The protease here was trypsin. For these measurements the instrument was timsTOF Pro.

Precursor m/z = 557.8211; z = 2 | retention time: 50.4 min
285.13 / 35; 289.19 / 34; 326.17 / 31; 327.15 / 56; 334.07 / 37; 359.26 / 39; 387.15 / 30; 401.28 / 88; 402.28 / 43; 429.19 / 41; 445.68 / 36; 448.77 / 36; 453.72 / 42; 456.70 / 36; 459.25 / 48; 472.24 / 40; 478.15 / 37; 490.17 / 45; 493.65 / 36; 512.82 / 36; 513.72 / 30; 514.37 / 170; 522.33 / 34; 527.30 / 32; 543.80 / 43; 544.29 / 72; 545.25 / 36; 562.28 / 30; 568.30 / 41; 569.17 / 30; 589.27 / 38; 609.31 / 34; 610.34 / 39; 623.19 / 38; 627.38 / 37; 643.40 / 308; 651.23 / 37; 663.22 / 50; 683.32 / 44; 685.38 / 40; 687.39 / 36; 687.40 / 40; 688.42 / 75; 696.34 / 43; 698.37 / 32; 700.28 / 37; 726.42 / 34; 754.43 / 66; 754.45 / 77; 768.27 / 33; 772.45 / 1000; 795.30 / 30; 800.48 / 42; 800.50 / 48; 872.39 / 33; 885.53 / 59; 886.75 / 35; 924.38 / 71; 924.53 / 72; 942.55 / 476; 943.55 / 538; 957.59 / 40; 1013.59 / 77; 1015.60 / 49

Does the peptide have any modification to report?
No, nothing to report.

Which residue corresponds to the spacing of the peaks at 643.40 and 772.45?
Gap: 129.05 | Match: glutamate (E) | Residue mass: 129.04

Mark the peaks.
401.28 (y3 +ILR), 514.37 (y4 +L), 643.40 (y5 +E), 772.45 (y6 +E), 885.53 (y7 +I), 942.55 (y8 +G), 1013.59 (y9 +A), 472.24 (b5), 754.43 (y6-H2O), 924.53 (y8-H2O), 696.34 (b7-H2O), 429.19 (GIEE internal), 943.55 (y8+i)

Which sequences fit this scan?
TAGIEELILR
Est. probability: 99%

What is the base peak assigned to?
The ion y6 gives the peak at m/z 772.45; it corresponds to the last 6 residues (EELILR), charge 1+.

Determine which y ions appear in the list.
y3, y4, y5, y6, y7, y8 and y9.

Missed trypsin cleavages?
Zero.

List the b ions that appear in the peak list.
b5.